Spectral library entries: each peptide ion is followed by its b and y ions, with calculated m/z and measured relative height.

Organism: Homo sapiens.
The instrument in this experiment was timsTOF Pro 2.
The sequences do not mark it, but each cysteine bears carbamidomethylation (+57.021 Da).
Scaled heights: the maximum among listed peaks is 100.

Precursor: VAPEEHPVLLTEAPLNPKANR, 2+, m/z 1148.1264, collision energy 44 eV
663.310 100 b6+
909.526 95 y8+
1210.654 41 y11+
1323.738 23 y12+
1436.822 73 y13+

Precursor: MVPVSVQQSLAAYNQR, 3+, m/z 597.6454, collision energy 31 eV
231.116 27 b2+
290.646 29 y4++
303.178 36 y2+
417.220 12 y3+
418.225 24 y7++
525.770 26 y9++
580.284 42 y4+
589.799 36 y10++
613.338 16 b6+
639.333 50 y11++
651.321 100 y5+
722.358 95 y6+
732.384 21 y13++
741.396 5 b7+
780.910 49 y14++
830.444 26 y15++
835.442 35 y7+
869.455 5 b8+
922.474 27 y8+
956.487 17 b9+
1050.533 10 y9+
1140.608 16 b11+
1178.591 9 y10+
1277.660 5 y11+
1364.692 14 y12+

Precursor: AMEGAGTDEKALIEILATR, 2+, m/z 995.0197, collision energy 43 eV
460.288 54 y4+
573.372 100 y5+
618.255 74 b7+
702.414 50 y6+
733.282 65 b8+
862.325 65 b9+
928.583 68 y8+
990.420 68 b10+
999.620 54 y9+
1061.457 50 b11+
1174.541 67 b12+
1256.757 14 y11+
1371.784 29 y12+

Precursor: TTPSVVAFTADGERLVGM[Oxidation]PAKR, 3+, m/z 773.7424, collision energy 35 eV
203.103 45 b2+
300.155 45 b3+
387.187 32 b4+
486.256 17 b5+
585.324 55 b6+
615.343 73 y11++
656.361 23 b7+
672.856 39 y12++
675.361 30 y6+
708.375 16 y13++
758.899 55 y14++
773.399 85 b15++
774.429 7 y7+
803.430 33 b8+
832.433 58 y15++
867.951 100 y16++
887.513 40 y8+
904.477 34 b9+
917.486 72 y17++
967.020 7 y18++
1010.536 70 y19++
1059.062 83 y20++
1276.606 7 b13+

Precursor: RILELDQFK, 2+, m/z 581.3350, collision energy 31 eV
270.192 15 b2+
294.181 10 y2+
383.277 10 b3+
422.240 23 y3+
512.319 19 b4+
537.267 10 y4+
625.403 13 b5+
650.351 12 y5+
740.430 100 b6+
779.393 14 y6+
868.489 71 b7+
892.477 14 y7+
1005.562 12 y8+
1015.557 13 b8+